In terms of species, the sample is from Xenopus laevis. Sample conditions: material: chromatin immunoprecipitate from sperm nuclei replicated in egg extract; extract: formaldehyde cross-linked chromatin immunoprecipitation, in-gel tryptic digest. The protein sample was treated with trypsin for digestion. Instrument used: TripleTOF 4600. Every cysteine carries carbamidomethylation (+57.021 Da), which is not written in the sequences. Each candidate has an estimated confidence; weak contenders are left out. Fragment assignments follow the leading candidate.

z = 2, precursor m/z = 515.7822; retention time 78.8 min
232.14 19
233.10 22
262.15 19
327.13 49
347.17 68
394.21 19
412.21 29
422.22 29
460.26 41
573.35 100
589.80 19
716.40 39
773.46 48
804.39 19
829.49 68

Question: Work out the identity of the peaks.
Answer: y2 +GR 232.14 | y3 +D 347.17 | y4 +L 460.26 | y5 +L 573.35 | y7 +SL 773.46 | b4-H2O 327.13

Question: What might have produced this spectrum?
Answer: EGASLLLDGR (secure, 99%)

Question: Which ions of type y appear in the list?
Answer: y2, y3, y4, y5 and y7.